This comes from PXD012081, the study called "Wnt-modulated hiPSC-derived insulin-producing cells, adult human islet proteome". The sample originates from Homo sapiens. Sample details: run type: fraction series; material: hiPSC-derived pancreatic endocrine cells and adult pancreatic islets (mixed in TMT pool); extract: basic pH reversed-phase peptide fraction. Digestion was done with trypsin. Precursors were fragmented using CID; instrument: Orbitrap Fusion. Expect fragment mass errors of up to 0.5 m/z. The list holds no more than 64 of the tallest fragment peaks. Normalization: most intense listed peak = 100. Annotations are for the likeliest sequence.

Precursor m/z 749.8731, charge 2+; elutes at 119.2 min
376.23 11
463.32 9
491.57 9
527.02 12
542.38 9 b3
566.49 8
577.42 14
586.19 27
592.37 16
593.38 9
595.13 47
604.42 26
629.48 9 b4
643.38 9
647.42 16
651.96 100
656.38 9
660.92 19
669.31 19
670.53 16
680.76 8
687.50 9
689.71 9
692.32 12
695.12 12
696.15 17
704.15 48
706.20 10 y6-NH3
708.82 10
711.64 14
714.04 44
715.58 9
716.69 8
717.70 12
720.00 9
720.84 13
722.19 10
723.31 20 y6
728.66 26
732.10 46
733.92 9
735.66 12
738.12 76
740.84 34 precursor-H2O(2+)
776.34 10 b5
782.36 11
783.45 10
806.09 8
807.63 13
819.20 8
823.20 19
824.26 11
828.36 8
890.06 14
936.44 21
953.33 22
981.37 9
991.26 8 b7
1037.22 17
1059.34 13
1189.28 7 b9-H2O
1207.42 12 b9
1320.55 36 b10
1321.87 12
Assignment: [TMT6plex]-AQLSFNTDTLC[Carbamidomethyl] [strong, 90%]
Formula: C61[13C]4H104N15[15N]O22S | Mass error: -1.3 ppm | Protein match: ATP-binding cassette sub-family A member 2 (ABCA2, Q9BZC7) | Position in protein: 2425-2435 | Measured neutral mass: 1497.732 Da | Order not fixed by the main ion series: A1-L3, N6-T7, D8-T9